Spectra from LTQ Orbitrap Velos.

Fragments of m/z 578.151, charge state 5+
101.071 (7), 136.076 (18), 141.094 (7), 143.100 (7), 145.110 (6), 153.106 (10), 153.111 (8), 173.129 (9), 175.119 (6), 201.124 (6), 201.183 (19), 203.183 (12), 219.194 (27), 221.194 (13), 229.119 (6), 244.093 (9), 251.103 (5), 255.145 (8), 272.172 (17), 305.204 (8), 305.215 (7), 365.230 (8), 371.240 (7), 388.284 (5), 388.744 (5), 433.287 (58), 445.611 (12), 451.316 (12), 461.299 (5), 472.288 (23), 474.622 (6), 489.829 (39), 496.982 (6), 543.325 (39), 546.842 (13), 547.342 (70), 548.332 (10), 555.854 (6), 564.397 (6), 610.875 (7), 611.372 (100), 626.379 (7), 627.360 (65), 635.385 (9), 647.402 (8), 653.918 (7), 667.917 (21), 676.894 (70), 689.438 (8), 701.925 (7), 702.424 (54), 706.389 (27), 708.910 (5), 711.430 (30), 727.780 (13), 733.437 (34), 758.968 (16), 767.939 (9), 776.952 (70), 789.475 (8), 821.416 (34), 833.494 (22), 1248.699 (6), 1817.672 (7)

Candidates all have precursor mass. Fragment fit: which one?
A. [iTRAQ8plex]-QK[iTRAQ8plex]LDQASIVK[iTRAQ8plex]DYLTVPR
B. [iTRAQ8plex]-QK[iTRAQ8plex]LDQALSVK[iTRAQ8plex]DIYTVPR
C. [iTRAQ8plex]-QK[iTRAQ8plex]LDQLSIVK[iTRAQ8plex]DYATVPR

Answer: C

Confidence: 0.99
Ion assignments:
611.37 b5++
776.95 y11++
547.34 b4++
676.89 y9++
627.36 y8++
702.42 b7-H2O++
489.83 b3++
543.33 y5+
733.44 y10++
821.42 y7+
711.43 b7++
706.39 y6+
472.29 y4+
833.49 y12++
667.92 b6++
136.08 imm. Y
272.17 y2+
758.97 b8-H2O++
727.78 b11+++
548.33 int. K[iTRAQ8plex]D
244.09 int. DQ
173.13 int. LS-CO
767.94 y11-H2O++
255.15 y2-NH3+
689.44 b10+++
647.40 int. VK[iTRAQ8plex]D
789.48 int. K[iTRAQ8plex]LDQ
101.07 imm. Q
305.22 cleaved tag
371.24 y3+
229.12 int. LD
201.12 int. LS
175.12 y1+